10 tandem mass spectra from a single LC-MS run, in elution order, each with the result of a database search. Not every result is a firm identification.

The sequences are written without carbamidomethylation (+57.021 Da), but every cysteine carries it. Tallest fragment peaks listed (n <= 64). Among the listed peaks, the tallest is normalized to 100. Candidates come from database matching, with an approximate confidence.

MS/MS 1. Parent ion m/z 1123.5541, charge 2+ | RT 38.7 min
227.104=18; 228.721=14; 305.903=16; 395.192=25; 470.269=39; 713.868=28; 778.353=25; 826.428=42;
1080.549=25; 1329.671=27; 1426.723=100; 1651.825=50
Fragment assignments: [(470.27, "y(4)"), (1329.67, "y(13)"), (1426.72, "y(14) +P"), (713.87, "y(14) 2+"), (1651.83, "y(16) +PQ"), (826.43, "y(16) 2+"), (227.10, "PE internal"), (395.19, "PAPE internal")]
ID: EAPAPEPQPGSQAQTSSLPPTR
Confidence in the match: uncertain, 60%
Not ruled out: something else, uncertain, 40%

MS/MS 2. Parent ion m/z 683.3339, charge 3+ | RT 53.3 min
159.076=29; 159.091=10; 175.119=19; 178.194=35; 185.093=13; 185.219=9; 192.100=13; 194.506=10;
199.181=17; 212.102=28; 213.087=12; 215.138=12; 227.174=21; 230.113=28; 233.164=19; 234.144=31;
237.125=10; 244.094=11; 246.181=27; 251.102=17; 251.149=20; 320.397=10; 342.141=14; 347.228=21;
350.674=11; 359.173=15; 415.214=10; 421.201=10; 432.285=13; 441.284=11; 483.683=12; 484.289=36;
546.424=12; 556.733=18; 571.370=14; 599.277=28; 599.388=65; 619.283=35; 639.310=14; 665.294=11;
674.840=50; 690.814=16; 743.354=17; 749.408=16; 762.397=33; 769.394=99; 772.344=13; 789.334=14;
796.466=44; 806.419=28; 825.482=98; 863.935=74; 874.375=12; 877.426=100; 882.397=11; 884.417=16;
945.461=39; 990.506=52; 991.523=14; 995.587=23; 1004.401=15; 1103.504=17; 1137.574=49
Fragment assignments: [(234.14, "y(2) +SK"), (347.23, "y(3) +I"), (484.29, "y(4) +H"), (796.47, "y(8)"), (806.42, "y(15) 2+"), (863.94, "y(16) 2+ +D"), (945.46, "y(17) 2+ +Y"), (159.08, "b(2) +SA")]
ID: SAYDDTENDLKGAAIHISK
Confidence in the match: probable, 90%

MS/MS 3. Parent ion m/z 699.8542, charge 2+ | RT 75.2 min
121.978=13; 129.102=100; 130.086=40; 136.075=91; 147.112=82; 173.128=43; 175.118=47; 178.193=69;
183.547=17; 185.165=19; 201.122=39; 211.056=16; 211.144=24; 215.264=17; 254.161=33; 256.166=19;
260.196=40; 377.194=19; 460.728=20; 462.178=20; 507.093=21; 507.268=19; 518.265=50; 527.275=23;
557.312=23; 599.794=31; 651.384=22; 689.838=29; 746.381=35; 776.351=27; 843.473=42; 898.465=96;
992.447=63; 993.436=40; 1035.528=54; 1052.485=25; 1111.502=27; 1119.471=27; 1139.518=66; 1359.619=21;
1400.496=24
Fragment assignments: [(147.11, "y(1) +K"), (260.20, "y(2) +I"), (898.47, "y(8)"), (1035.53, "y(9) +H"), (518.27, "y(9) 2+"), (599.79, "y(10) 2+ +Y"), (201.12, "b(2) +SL"), (992.45, "b(9)"), (1139.52, "b(10) +F"), (129.10, "y(1)-H2O"), (130.09, "y(1)-NH3"), (173.13, "a(2)"), (136.08, "imm(Y)")]
ID: SLYHGTFDAFIK
Confidence in the match: secure, 99%

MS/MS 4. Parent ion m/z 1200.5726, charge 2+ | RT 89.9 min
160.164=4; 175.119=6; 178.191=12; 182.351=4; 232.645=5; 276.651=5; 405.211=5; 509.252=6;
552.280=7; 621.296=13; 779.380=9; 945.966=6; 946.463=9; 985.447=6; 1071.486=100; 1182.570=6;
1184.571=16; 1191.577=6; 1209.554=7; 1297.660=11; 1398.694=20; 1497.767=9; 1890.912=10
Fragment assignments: [(175.12, "y(1) +R"), (621.30, "y(5)"), (1071.49, "y(9)"), (1184.57, "y(10) +I"), (1297.66, "y(11) +L"), (1398.69, "y(12) +T"), (1497.77, "y(13) +V"), (1191.58, "p-H2O 2+")]
ID: AQWGSNMQVTLIPTHDSEVMR
Confidence in the match: probable, 90%

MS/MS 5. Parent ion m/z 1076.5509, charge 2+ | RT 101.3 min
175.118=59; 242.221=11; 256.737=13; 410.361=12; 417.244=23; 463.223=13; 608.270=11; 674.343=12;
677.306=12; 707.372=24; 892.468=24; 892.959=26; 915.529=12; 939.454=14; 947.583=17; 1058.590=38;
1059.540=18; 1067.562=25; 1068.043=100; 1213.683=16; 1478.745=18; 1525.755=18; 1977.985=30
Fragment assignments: [(175.12, "y(1) +R"), (417.24, "y(3) +LE"), (674.34, "y(5) +QE"), (707.37, "y(12) 2+"), (892.47, "y(15) 2+ +QLE"), (1478.75, "b(13)"), (1977.99, "b(17)"), (1525.76, "y(13)-NH3"), (1068.04, "p-NH3 2+")]
ID: (pyro)-QKEQLEAEAQALRQELER
Confidence in the match: probable, 90%

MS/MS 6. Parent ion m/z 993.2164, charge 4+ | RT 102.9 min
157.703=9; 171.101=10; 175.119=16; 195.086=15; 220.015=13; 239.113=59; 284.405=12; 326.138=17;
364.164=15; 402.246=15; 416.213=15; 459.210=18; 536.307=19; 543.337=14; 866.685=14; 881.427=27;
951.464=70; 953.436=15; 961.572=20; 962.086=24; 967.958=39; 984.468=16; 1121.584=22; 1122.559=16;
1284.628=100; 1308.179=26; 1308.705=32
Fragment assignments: [(175.12, "y(1) +R"), (402.25, "y(3) +NL"), (951.46, "y(8)"), (1121.58, "y(10) +GI"), (1284.63, "y(11) +Y"), (967.96, "y(17) 2+"), (239.11, "b(2) +TH"), (953.44, "b(18)-NH3 2+"), (364.16, "PEH internal")]
ID: THSDSKPYGPM(ox)SVGLDFSLPGMEHVYGIPEHADNLR
Confidence in the match: uncertain, 60%
Not ruled out: something else, uncertain, 40%

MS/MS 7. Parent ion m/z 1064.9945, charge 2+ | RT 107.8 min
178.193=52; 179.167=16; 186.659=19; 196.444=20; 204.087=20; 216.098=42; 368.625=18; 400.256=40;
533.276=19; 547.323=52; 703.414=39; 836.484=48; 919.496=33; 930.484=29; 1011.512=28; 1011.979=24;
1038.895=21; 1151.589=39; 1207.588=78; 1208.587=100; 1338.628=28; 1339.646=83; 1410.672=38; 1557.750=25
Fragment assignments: [(400.26, "y(4)"), (547.32, "y(5) +F"), (703.41, "y(7) +GV"), (919.50, "y(9) +TD"), (1207.59, "y(13)"), (1338.63, "y(14) +M"), (216.10, "b(2) +TN"), (1208.59, "y(13) M+1")]
ID: TNLDEFAMGSGSTDGVFGPVK
Confidence in the match: probable, 90%

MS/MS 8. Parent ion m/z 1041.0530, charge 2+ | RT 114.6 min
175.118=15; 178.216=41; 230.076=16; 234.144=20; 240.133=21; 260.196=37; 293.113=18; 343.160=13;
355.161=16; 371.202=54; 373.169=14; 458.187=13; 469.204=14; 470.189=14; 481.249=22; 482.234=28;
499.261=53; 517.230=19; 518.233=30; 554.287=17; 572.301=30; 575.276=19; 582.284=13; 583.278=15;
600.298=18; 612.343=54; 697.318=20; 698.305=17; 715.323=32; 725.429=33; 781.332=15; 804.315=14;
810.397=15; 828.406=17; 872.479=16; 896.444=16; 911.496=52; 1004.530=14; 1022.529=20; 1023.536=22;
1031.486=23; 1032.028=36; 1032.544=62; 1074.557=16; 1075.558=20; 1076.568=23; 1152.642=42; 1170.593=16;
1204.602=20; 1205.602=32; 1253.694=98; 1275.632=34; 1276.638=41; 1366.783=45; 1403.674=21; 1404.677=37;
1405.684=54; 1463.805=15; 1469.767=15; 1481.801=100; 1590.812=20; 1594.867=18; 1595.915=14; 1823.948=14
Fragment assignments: [(234.14, "y(2) +SK"), (371.20, "y(3) +H"), (499.26, "y(4) +Q"), (612.34, "y(5) +I"), (725.43, "y(6) +L"), (911.50, "y(7) +W"), (1152.64, "y(9) +LQ"), (1253.69, "y(10) +T"), (1366.78, "y(11) +I"), (1481.80, "y(12) +D"), (1594.87, "y(13) +I"), (1823.95, "y(15) +DN"), (373.17, "b(3) +EKD"), (600.30, "b(5) +NI"), (715.32, "b(6) +D"), (828.41, "b(7) +I"), (1170.59, "b(10) +TLQ"), (1469.77, "b(12) +WL"), (481.25, "y(4)-H2O"), (482.23, "y(4)-NH3"), (1022.53, "y(8)-NH3"), (1463.81, "y(12)-H2O"), (240.13, "b(2)-H2O"), (355.16, "b(3)-H2O"), (469.20, "b(4)-H2O"), (470.19, "b(4)-NH3"), (582.28, "b(5)-H2O"), (583.28, "b(5)-NH3"), (697.32, "b(6)-H2O"), (698.31, "b(6)-NH3"), (810.40, "b(7)-H2O"), (572.30, "a(5)"), (1032.54, "p-NH3 2+"), (230.08, "DN internal"), (343.16, "DNI internal"), (458.19, "DNID internal"), (1023.54, "y(8)-NH3 M+1")]
ID: EKDNIDITLQWLIQHSK
Confidence in the match: secure, 99%

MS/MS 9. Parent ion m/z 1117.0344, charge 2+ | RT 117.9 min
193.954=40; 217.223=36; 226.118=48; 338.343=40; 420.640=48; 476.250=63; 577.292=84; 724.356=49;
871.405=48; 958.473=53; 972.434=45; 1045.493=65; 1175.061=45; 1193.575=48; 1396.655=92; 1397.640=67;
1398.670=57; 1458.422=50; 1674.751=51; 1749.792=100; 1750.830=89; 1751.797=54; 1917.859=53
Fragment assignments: [(476.25, "y(4)"), (577.29, "y(5) +T"), (724.36, "y(6) +F"), (958.47, "y(8) +SF"), (1045.49, "y(9) +S"), (1396.66, "y(12) +GFF"), (1749.79, "y(15) +PQQ")]
ID: LAQGNPQQGFFSSFFTSNQK
Confidence in the match: probable, 90%

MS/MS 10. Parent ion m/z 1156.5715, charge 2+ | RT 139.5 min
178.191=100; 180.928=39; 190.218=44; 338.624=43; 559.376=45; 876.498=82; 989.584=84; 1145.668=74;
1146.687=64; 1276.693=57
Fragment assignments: [(876.50, "y(9)"), (989.58, "y(10) +I"), (1145.67, "y(12) +GV"), (1276.69, "y(13) +M")]
ID: IVDDCGGAFTMGVIGGGVFQAIK
Confidence in the match: uncertain, 60%
Not ruled out: something else, uncertain, 40%

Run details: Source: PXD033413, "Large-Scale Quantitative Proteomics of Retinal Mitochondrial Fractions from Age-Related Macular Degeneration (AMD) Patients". The sample analysed here came from Homo sapiens. Recorded for this sample: material: retinal pigment epithelium, organelle-enriched fraction; clinical group: early AMD (Minnesota Grading System stage 2). For digestion, trypsin was used. Acquired on Orbitrap Fusion Lumos.